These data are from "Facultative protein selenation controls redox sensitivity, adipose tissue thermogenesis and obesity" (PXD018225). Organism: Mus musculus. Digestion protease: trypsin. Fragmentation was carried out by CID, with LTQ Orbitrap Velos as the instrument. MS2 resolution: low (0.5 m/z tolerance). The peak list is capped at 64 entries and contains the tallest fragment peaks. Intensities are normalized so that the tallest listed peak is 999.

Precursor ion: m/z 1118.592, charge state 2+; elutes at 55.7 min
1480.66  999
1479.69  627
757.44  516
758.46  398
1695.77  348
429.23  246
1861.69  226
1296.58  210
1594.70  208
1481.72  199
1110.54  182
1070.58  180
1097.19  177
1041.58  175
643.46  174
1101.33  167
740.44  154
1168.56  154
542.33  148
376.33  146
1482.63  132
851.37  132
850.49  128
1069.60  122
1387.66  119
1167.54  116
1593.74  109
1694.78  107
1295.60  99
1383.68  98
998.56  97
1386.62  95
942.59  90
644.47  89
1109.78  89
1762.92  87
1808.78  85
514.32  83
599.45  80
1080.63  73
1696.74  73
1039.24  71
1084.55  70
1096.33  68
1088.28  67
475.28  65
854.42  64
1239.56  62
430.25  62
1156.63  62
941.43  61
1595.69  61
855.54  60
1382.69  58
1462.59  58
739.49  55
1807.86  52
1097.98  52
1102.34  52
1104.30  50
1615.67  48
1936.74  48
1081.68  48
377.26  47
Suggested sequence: [+229.1629]-AQITNPSGASTEC[+125.0477]FVK[+229.1629]
Reliability: very strong, 99%
Chemical formula: C92[13C]8H160N22[15N]2O31S | Calculated mass: 2235.1611 Da | Bond coverage: 12 of 15 | Protein: Filamin-B (Flnb, Q80X90) | Taxon: Mus musculus | Order not fixed by the main ion series: A1-Q2, T11-E12, C13-F14
Labelled peaks: 376.33 = y(1)+ | 377.26 = y(1)+ isotope | 429.23 = b(2)+ | 430.25 = b(2)+ isotope | 475.28 = y(2)+ | 514.32 = a(3)+ | 542.33 = b(3)+ | 643.46 = b(4)+ | 644.47 = b(4)+ isotope | 739.49 = b(5)-H2O+ | 740.44 = b(5)-NH3+ | 757.44 = b(5)+ | 850.49 = y(4)+ | 854.42 = b(6)+ | 941.43 = b(7)+ | 998.56 = b(8)+ | 1041.58 = a(9)+ | 1069.60 = b(9)+ | 1080.63 = y(6)+ | 1081.68 = y(6)+ isotope | 1109.78 = parent-H2O++ | 1110.54 = parent-NH3++ | 1156.63 = b(10)+ | 1167.54 = y(7)+ | 1239.56 = b(11)-H2O+ | 1295.60 = y(9)+ | 1382.69 = y(10)+ | 1386.62 = b(12)+ | 1462.59 = y(11)-NH3+ | 1479.69 = y(11)+ | 1593.74 = y(12)+ | 1694.78 = y(13)+ | 1807.86 = y(14)+